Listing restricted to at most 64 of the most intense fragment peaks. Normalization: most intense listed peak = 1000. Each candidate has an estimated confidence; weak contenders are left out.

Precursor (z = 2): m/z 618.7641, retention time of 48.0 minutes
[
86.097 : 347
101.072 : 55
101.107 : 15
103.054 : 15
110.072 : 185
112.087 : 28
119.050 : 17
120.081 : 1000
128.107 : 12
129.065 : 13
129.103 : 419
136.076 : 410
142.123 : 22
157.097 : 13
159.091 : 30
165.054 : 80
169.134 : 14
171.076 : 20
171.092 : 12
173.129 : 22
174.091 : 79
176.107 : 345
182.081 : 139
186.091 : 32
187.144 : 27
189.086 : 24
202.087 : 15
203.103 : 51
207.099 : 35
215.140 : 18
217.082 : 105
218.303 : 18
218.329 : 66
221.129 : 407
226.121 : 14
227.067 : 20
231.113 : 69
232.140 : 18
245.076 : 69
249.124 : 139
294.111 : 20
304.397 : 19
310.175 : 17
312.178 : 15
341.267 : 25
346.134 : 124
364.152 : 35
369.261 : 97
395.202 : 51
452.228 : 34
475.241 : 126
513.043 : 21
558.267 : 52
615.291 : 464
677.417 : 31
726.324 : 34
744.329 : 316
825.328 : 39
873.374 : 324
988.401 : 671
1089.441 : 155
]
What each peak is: 112.087 (immonium R-17) | 120.081 (immonium F) | 136.076 (immonium Y) | 182.081 (y1) | 189.086 (int(TD-28)) | 217.082 (int(TD)) | 221.129 (a2) | 227.067 (int(DE-18)) | 231.113 (b2-18) | 245.076 (int(DE)) | 249.124 (b2) | 346.134 (b3-18) | 364.152 (b3) | 395.202 (y3) | 558.267 (y4) | 615.291 (y5) | 726.324 (y6-18) | 744.329 (y6) | 873.374 (y7) | 988.401 (y8) | 1089.441 (y9)
Top hit: FTDEEGYGRY
Assignment confidence: near certain
Also possible: nothing close
Molecular formula: C55H73N13O20
Precursor mass error: +3.4 ppm
Share of listed intensity explained: 65%
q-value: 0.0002
From protein: Splicing factor 3A subunit 3 (SF3A3, Q12874)
Species: Homo sapiens
Neutral mass: 1235.514 Da

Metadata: Species of origin: Homo sapiens. Sample conditions: extract: MHC class I immunoprecipitated peptides. Data were acquired on peptides that had not been treated with a protease. MS/MS acquired on orbitrap.